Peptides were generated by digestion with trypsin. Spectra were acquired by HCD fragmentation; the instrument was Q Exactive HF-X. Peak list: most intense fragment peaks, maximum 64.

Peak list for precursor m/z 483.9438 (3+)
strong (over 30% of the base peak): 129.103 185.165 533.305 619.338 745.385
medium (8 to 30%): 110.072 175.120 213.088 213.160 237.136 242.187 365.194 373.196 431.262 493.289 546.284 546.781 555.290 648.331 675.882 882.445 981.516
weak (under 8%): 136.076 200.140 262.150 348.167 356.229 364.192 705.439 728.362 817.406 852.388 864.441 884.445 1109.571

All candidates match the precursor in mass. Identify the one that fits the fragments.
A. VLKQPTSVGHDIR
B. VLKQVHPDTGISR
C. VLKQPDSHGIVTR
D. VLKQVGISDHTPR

B
Matched b and y ion counts: 8 for A, 14 for B, 8 for C and 8 for D.

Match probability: 99%
Fragment annotation: y7+ (745.385) | a2+ (185.165) | y11++ (619.338) | y5+ (533.305) | y8+ (882.445) | y7++ (373.196) | immonium H (110.072) | y6+ (648.331) | int(KQVH) (493.289) | b2+ (213.160) | y10-NH3++ (546.781) | y12++ (675.882) | y9+ (981.516) | int(VH) (237.136) | y10-H2O++ (546.284) | y1+ (175.120) | y10++ (555.290) | int(PD) (213.088) | int(QVH) (365.194) | int(LK) (242.187) | int(KQV) (356.229) | b6+ (705.439) | y7-H2O++ (364.192) | y2+ (262.150) | y10+ (1109.571) | y7-NH3+ (728.362) | y8-H2O+ (864.441)